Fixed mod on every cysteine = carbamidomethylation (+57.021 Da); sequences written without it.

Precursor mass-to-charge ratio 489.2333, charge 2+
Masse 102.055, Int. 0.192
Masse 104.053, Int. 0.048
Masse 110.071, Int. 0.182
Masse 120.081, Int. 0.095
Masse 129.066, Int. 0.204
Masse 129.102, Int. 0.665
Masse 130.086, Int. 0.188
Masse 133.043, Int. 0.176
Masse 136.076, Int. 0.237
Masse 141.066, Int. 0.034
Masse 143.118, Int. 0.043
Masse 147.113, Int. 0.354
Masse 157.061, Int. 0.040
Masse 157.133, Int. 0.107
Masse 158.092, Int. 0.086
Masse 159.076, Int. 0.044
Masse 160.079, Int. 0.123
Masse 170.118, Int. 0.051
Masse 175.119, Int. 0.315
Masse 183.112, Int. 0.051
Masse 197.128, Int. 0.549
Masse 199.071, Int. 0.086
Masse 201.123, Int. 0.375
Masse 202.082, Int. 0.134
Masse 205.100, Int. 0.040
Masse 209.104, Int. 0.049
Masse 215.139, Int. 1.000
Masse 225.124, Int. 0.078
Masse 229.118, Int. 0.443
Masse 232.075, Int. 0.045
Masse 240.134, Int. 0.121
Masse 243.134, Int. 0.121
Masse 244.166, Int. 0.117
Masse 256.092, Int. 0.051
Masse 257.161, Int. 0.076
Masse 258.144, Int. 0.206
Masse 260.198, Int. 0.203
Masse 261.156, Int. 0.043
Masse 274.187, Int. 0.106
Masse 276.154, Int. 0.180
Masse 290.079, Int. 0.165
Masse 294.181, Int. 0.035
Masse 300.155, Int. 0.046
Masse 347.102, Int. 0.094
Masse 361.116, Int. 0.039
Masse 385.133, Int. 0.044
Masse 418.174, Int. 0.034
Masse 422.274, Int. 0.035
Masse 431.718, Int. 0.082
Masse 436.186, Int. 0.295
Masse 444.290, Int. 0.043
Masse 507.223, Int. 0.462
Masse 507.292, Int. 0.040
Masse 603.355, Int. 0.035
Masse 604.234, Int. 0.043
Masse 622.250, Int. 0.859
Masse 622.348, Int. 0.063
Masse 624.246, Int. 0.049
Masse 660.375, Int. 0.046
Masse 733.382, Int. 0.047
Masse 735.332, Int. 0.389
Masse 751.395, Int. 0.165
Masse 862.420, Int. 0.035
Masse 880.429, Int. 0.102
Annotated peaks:
147.113: y1 +K
276.154: y2 +E
436.186: y3 +C
507.223: y4 +A
622.250: y5 +D
735.332: y6 +I
243.134: b2 +EI
129.102: y1-H2O
130.086: y1-NH3
258.144: y2-H2O
418.174: y3-H2O
604.234: y5-H2O
225.124: b2-H2O
102.055: a1
215.139: a2
201.123: ID-CO internal
229.118: ID internal
232.075: AC internal
290.079: CE internal
300.155: IDA internal
347.102: DAC internal
361.116: ACE internal
133.043: imm C(cam)
Likeliest peptide: EIIDACEK
Assignment confidence: almost certain
Calculated mass: 976.4535 Da
Explained intensity: 61%
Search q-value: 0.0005
Source protein: 2-oxoglutarate dehydrogenase, mitochondrial (tca-7, Q7SC30)
Residues: 371-378
Protein's organism: Neurospora crassa
Precursor neutral mass: 976.452 Da

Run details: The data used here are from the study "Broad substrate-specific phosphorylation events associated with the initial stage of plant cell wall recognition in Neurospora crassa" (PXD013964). The sample was prepared from Neurospora crassa. Recorded for this sample: strain: FGSC 2489; genotype: wild type; medium: Vogel's salts, pre-grown on 2% sucrose; treatment: glucomannodextrins; dose: 2 mM; time: 2 minute. Cleavage enzyme: trypsin. Instrument of acquisition: Q Exactive.